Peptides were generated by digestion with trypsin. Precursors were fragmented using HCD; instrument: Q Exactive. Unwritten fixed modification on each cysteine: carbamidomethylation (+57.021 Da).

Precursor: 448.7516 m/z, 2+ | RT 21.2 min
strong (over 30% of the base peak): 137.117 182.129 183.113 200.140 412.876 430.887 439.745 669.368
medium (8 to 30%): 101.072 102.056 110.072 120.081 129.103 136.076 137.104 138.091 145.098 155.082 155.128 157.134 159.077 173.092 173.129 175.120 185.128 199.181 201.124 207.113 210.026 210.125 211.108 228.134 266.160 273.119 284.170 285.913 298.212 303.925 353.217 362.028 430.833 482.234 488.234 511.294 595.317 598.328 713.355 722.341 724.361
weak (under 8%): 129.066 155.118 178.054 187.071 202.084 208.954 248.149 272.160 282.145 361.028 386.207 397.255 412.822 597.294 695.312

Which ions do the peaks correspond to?
101.072 (a1), 102.056 (Imm-E), 137.117 (y1-H2O), 155.128 (y1), 200.140 (a2), 210.125 (b2-H2O), 211.108 (b2-NH3), 228.134 (b2), 266.160 (y2-H2O), 273.119 (int. ASN), 282.145 (b3-NH3), 284.170 (y2), 386.207 (b4), 397.255 (y3), 439.745 (precursor-H2O^2), 482.234 (b5-H2O), 511.294 (y4), 595.317 (b6-H2O), 598.328 (y5), 669.368 (y6), 724.361 (b7-H2O)

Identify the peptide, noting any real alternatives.
QVASNLEK(+8) (very strong, 99%)

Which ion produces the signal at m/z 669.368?
The peak at m/z 669.368 is assigned to y6, which represents the last 6 residues (ASNLEK), charge 1+.

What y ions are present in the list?
y1, y2, y3, y4, y5 and y6.

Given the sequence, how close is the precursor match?
Calculated m/z: 448.7500; error: +3.6 ppm.

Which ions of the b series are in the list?
b2 and b4.